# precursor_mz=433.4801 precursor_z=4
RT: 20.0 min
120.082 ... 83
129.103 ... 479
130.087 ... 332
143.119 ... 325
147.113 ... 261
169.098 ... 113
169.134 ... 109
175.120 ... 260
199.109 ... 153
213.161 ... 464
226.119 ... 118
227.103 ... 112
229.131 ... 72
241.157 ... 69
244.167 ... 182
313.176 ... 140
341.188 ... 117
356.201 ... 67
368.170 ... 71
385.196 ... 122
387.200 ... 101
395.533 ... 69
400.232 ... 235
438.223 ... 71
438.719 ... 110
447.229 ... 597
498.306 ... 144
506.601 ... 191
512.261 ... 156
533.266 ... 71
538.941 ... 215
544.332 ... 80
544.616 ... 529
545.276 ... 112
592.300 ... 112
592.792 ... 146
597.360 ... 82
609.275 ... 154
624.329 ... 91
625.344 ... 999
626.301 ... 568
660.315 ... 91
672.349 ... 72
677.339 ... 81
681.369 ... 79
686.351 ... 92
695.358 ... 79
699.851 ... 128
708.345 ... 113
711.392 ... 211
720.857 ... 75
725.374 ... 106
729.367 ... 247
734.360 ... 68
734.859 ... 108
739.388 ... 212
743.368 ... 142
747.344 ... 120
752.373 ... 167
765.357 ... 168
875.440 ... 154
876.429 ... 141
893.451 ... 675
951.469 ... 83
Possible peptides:
1) VNNRPSGIPDRFSGSK: 99%
Precursor mass error: +3.1 ppm; Backbone bonds with an ion: 7 of 15; Residues the ladder does not order: N3-R4, P5-G7, P9-D10, R11-S15
Annotated peaks: 147.113 is y1, 681.369 is y6, 341.188 is y6++, 893.451 is y8, 447.229 is y8++, 624.329 is y12++, 506.601 is y14+++, 544.616 is y15+++, 725.374 is b7, 129.103 is y1-H2O, 130.087 is y1-NH3, 875.440 is y8-H2O, 876.429 is y8-NH3, 438.223 is y8-H2O++, 438.719 is y8-NH3++, 708.345 is b7-NH3, 385.196 is int(NNR), 660.315 is int(PDRFSG), 120.082 is imm F

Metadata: The sample was prepared from Ursus arctos arctos. Sample conditions: material: blood plasma (EDTA); extract: 50K MWCO filter permeate. The peptides come from proteins digested with trypsin. The peptide ions were fragmented by HCD; the mass spectrometer was Q Exactive HF.